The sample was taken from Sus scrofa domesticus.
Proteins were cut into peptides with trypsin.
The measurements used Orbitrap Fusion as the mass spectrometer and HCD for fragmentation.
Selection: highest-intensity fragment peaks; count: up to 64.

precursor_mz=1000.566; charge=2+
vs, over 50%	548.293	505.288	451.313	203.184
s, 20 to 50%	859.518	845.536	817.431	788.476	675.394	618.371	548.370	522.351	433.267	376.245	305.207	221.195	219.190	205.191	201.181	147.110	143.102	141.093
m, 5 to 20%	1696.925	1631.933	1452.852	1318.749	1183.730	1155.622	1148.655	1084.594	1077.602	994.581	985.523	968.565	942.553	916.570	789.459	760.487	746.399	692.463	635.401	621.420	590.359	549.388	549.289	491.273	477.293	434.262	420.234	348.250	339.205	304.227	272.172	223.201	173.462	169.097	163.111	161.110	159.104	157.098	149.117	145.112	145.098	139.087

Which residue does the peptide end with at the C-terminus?
K = lysine.

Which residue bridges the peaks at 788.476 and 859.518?
Gap 71.042: alanine (A), residue mass 71.037.

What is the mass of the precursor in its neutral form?
First m/z − 1.00728, then × 2: 1999.117 Da.

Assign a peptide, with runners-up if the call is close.
[+304.2054]-AEIGIAM[+15.9949]GSGTAVAK[+304.2054]
Assignment confidence: 99%

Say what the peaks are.
451.313 [y_1], 522.351 [y_2], 621.420 [y_3], 692.463 [y_4], 994.581 [y_8], 376.245 [b_1], 505.288 [b_2], 618.371 [b_3], 675.394 [b_4], 788.476 [b_5], 859.518 [b_6], 1148.655 [y_10-CH4SO], 1318.749 [y_12-CH4SO], 942.553 [b_7-CH4SO], 348.250 [a_1], 477.293 [a_2], 968.565 [precursor-CH4SO²⁺]

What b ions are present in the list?
b1, b2, b3, b4, b5 and b6.

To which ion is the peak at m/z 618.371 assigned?
m/z 618.371 corresponds to b_3, i.e. the first 3 residues (AEI), charge 1+.

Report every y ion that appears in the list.
y1, y2, y3, y4 and y8.